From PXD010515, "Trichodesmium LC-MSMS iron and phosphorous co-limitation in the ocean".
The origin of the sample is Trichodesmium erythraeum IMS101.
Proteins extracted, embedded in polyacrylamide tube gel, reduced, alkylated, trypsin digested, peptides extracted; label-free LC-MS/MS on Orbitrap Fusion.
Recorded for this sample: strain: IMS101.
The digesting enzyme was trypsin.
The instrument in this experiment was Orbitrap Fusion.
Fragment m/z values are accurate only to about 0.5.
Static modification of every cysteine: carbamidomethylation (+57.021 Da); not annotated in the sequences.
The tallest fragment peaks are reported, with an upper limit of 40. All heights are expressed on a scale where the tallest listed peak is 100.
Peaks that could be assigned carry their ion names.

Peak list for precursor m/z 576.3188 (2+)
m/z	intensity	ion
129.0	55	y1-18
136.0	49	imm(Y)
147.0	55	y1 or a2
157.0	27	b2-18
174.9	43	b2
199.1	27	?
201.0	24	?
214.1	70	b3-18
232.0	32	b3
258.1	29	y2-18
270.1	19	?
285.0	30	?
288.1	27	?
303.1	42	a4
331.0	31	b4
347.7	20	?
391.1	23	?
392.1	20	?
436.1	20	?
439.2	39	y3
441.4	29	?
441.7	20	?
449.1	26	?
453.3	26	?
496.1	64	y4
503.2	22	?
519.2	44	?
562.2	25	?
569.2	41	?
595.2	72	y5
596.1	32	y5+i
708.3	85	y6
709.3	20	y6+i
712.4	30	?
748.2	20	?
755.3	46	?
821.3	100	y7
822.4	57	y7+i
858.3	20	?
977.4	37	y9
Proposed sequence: SSGVILVGYEK
Estimated confidence: very high, 99%
Runners-up: none
PTMs: none
Calculated monoisotopic mass: 1150.6234 Da
Precursor mass error: -0.3 ppm
Bonds covered: 7 of 10
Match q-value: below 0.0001
Source protein: Microcompartments protein (Tery_3846, Q10XY6)
Organism: Trichodesmium erythraeum
Neutral mass: 1150.623 Da
Stretches of unproven order: Y9-K11